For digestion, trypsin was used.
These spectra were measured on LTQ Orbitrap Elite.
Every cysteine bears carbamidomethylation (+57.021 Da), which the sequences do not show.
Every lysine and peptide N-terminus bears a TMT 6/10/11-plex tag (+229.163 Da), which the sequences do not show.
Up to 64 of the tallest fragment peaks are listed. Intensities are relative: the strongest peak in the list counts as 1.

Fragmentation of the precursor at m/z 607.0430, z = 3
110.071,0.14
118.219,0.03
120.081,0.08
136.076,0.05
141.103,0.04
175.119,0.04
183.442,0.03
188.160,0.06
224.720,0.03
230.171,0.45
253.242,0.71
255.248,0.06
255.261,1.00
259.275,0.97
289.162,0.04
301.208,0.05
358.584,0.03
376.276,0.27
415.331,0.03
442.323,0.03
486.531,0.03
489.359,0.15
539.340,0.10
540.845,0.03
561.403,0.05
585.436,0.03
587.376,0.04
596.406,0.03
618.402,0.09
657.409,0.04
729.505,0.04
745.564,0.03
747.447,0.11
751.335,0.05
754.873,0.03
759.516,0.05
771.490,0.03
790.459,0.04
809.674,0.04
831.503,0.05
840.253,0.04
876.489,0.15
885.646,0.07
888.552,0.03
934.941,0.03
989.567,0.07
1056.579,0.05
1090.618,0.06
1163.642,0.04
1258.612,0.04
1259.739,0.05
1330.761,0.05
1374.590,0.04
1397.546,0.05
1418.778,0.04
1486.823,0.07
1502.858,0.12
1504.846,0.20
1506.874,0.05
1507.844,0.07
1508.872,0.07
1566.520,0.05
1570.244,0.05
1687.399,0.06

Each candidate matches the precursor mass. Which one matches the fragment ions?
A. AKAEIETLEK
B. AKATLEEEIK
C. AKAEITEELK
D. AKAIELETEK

AKATLEEEIK, choice B. Count the b and y ions that match: 5 for A, 10 for B, 8 for C and 4 for D.

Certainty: high, 99%
Fragment annotation:
230.171 → tag ion
376.276 → y1
489.359 → y2
876.489 → y5
747.447 → y4
618.402 → y3
989.567 → y6
1090.618 → y7
1330.761 → b8
301.208 → b1
729.505 → b3